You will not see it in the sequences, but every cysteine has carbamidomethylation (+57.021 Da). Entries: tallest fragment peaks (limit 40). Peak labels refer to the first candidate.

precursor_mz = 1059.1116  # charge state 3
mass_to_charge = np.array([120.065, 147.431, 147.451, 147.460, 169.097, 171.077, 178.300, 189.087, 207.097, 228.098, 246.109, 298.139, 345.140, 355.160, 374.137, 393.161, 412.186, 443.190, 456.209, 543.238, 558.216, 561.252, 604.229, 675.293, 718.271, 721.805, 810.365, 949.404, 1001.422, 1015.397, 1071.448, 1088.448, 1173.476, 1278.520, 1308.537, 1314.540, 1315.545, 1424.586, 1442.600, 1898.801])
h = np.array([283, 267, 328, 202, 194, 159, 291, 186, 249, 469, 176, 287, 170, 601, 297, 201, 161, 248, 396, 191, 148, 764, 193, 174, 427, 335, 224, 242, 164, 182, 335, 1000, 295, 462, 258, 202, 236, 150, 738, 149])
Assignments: none
ID: unassigned
Measured neutral mass: 3174.313 Da

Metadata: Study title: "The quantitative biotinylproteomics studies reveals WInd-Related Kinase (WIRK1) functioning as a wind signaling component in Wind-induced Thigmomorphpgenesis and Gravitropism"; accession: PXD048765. Sample organism: Arabidopsis thaliana. Arabidopsis transgenic plants expressing TurboID alone or fused to MKK1 or MKK2 were grown with biotin and estradiol, given a short wind treatment, and analysed by proximity-labeling biotinylproteomics with 15N/14N metabolic labeling. The aim was to find proteins near MKK1 and MKK2 in wind force signaling. Sample details: material: aerial parts; treatment: wind 4 m/s for 5 min; genotype: MKK1-TurboID transgenic. Instrument of acquisition: Orbitrap Fusion Lumos.